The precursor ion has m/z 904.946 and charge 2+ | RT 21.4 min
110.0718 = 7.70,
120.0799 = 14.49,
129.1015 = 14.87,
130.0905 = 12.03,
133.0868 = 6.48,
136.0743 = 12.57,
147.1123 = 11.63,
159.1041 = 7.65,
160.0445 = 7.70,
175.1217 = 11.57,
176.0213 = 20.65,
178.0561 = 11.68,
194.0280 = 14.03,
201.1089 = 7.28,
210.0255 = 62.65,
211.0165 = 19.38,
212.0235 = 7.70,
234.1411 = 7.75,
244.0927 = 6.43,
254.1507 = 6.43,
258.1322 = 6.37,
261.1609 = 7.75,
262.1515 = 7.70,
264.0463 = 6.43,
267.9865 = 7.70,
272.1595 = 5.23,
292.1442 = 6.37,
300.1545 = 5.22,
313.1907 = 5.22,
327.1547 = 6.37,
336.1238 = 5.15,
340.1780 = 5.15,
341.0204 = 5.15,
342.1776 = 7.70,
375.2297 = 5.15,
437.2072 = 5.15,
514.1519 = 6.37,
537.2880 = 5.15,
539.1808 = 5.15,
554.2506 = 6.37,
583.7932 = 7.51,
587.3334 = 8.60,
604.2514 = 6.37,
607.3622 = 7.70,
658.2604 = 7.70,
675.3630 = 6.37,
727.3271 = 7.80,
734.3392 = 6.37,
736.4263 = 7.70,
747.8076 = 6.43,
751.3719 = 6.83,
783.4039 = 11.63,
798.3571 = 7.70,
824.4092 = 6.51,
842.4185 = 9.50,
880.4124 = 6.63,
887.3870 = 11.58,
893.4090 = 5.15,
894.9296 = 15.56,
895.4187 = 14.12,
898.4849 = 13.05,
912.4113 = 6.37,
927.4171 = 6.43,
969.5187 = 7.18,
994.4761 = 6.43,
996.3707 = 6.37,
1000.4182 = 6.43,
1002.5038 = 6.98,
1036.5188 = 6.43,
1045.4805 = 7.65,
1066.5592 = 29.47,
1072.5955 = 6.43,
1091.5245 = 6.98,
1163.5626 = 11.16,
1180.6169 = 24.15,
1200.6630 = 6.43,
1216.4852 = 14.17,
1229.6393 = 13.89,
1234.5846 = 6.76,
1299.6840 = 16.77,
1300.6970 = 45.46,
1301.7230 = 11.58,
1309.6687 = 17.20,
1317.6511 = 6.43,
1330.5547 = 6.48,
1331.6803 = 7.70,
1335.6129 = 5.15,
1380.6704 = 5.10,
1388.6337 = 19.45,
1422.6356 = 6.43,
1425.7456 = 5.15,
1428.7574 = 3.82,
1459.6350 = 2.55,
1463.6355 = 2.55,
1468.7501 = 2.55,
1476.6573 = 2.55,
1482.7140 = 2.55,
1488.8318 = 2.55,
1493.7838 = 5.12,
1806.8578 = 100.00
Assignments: {"147.1123": "y1", "375.2297": "y3", "1072.5955": "y9", "1200.6630": "y10", "1331.6803": "y11", "1468.7501": "y12", "783.4039": "y13++", "244.0927": "b2", "1335.6129": "b11", "129.1015": "y1-H2O", "110.0718": "immonium H"}
ID: ENPHMQEQVLEVLDK
Est. probability: 90%
Other candidates: none
Elemental formula: C77H125N21O27S | Intensity explained: 8% | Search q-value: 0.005 | Protein: Modular FeS cluster scaffolding protein NifU (CAB88_25845, A0A0G3E382) | Position in protein: 2-16

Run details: This sample is of Bacillus thuringiensis origin. Proteins were cut into peptides with trypsin. Acquired on TripleTOF 6600.